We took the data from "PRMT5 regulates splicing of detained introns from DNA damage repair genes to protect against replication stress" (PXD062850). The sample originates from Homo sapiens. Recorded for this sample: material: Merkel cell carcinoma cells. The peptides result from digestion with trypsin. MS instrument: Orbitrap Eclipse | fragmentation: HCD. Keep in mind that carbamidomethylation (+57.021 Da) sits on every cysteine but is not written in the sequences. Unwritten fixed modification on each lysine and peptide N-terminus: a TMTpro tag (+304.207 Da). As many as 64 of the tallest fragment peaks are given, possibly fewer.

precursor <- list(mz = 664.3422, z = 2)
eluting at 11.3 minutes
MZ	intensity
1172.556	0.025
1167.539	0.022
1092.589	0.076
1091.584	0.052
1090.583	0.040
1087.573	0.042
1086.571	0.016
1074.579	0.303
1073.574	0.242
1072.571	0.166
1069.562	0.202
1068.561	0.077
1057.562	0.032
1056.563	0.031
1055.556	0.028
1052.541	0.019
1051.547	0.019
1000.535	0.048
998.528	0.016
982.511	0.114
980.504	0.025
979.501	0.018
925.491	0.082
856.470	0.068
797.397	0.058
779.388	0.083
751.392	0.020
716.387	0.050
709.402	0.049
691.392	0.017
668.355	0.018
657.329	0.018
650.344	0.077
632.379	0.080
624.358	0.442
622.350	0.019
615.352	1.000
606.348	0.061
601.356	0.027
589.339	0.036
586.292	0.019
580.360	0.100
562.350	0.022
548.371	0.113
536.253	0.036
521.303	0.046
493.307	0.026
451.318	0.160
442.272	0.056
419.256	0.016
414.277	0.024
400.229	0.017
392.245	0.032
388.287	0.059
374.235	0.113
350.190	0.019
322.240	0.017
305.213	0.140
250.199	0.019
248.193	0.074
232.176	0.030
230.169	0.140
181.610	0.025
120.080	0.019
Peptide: EDVFEQTR (confidence 60%)
Precursor neutral mass: 1326.670 Da
Peak annotations: 120.080 = F immonium; 305.213 = whole tag; 1052.541 = b6